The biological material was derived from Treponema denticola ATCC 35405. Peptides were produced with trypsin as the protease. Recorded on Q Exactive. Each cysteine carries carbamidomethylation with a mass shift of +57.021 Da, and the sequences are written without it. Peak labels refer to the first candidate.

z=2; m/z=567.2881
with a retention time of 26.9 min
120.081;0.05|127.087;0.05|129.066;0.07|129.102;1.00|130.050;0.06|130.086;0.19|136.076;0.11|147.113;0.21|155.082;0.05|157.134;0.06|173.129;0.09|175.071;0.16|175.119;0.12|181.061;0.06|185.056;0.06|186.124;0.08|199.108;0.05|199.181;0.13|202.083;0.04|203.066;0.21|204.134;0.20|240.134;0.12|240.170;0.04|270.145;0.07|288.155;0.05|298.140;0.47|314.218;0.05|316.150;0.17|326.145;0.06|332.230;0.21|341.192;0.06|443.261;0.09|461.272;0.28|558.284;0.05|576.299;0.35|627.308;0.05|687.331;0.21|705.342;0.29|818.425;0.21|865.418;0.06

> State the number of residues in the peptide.
10 residues long.

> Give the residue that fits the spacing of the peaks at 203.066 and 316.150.
Peak-to-peak difference 113.084; matches leucine or isoleucine (L/I), residue mass 113.084.

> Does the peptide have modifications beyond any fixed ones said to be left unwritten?
No.

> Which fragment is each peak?
y1-H2O+ (129.102), b3-H2O+ (298.140), y5+ (576.299), y6+ (705.342), y4+ (461.272), b2+ (203.066), y3+ (332.230), y1+ (147.113), y7+ (818.425), y6-H2O+ (687.331), y2+ (204.134), y1-NH3+ (130.086), b3+ (316.150), a2+ (175.071), y4-H2O+ (443.261), y2-H2O+ (186.124), b2-H2O+ (185.056), y3-H2O+ (314.218), a3+ (288.155)

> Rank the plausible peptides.
  DSLIEDEKGK, 99%